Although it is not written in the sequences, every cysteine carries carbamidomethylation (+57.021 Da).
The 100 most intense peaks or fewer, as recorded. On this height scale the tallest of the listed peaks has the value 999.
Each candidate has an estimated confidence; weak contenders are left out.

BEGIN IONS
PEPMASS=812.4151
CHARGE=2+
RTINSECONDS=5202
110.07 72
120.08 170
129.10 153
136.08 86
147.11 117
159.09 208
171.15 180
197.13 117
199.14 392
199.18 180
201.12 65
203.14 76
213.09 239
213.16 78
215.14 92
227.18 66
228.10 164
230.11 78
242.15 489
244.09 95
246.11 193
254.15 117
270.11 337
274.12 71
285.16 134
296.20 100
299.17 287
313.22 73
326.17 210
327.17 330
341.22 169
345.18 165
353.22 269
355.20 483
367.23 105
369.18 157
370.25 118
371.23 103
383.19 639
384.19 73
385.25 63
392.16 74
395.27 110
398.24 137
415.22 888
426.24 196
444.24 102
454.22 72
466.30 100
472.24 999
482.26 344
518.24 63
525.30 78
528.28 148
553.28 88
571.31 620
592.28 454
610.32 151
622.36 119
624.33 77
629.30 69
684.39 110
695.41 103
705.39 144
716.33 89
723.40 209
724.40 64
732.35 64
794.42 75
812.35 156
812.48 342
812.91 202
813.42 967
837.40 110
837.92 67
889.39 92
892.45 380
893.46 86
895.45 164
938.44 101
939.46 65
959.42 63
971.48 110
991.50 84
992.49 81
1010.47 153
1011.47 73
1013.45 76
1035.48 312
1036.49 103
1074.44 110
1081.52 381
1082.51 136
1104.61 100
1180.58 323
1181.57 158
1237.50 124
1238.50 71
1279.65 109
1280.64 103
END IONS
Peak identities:
1081.52  y11
327.17  b4-H2O
1180.58  y12
426.24  b5-H2O
246.11  b3
120.08  imm(F)
345.18  b4
228.10  b3-H2O
895.45  y9
1181.57  y12 isotope
129.10  y1-H2O
1010.47  y10
1082.51  y11 isotope
622.36  y6
147.11  y1
1279.65  y13
444.24  b5
525.30  b6-H2O
1011.47  y10 isotope
313.22  y3-H2O
201.12  y2-NH3
Interpretation: SGTVVVADTGDFGSIAK - 99%
Formula: C70H114N18O26; Calculated monoisotopic mass: 1622.8152 Da; Precursor error: +0.3 ppm; Explained intensity: 19%; Order not fixed by the main ion series: S1-T3, T9-D11, F12-A16

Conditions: The digesting enzyme was trypsin. Spectra were acquired by HCD fragmentation.